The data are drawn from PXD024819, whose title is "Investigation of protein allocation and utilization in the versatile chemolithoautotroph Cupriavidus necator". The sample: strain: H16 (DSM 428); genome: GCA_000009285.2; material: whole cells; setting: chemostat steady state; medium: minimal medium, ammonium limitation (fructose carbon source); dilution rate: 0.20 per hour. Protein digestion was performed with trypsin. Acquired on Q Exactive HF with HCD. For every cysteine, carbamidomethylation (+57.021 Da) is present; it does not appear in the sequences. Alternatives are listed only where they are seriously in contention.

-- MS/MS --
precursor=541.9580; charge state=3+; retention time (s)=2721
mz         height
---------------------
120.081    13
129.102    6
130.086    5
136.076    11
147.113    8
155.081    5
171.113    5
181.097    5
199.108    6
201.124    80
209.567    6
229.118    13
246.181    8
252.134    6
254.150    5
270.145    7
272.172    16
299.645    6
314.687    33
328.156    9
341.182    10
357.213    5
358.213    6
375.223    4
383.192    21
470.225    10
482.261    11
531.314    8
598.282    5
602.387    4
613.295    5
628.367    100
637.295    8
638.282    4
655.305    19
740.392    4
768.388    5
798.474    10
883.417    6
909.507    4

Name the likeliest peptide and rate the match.
1. DIPTAAEQGLPGVEVK (prob. 99%)

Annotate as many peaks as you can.
129.102: y1-H2O, 130.086: y1-NH3, 147.113: y1, 155.081: internal PG, 171.113: internal GL, 181.097: internal PT-H2O, 199.108: internal PT, 201.124: a2, 229.118: b2, 246.181: y2, 252.134: internal PTA-H2O, 254.150: internal PGV, 270.145: internal PTA, 314.687: y6++, 341.182: internal PTAA, 357.213: y3-H2O, 375.223: y3, 383.192: internal PGVE, 470.225: internal PTAAE, 482.261: internal PGVEV, 531.314: y5, 598.282: internal PTAAEQ, 628.367: y6, 798.474: y8, 883.417: b9, 909.507: y9-NH3

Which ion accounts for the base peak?
The annotation at m/z 628.367 is y6, which stands for the last 6 residues (PGVEVK), charge 1+.

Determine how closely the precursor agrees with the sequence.
The error is +0.4 ppm relative to the theoretical m/z of 541.9578.